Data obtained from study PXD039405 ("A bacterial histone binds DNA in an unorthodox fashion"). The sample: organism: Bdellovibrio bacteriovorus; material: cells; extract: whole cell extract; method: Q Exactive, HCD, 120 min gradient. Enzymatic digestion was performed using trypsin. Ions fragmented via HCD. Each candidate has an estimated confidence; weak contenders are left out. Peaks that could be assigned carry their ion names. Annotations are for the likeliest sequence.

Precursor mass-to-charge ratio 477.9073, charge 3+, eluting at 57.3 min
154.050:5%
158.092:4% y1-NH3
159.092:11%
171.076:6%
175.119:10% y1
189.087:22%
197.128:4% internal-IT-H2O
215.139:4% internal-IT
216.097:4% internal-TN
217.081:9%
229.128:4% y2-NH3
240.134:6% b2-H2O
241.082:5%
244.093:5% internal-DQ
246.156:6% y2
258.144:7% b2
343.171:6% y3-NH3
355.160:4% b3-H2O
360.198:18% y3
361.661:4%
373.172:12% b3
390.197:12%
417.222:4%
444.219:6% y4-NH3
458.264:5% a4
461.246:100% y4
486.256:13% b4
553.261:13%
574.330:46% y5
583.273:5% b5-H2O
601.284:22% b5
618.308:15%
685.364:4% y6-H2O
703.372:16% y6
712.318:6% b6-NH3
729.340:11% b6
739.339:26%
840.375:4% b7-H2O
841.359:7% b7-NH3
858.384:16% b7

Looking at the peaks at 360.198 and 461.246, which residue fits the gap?
Peak-to-peak difference 101.048; matches threonine (T), residue mass 101.048.

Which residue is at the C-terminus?
Residue: arginine (R).

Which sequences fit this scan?
KEDIDQEITNAR
Confidence: confident
Lower-ranked matches: none

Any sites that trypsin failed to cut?
Cleavage was missed after K1, for a total of 1.

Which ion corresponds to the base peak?
m/z 461.246 = y4; the last 4 residues (TNAR), charge 1+.

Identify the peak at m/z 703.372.
Identity of m/z 703.372: y6 - the last 6 residues (EITNAR), charge 1+.

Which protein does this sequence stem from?
Uncharacterized protein (B9G79_09075, A0A1Z3NDC5, Bdellovibrio bacteriovorus), residues 40 to 51.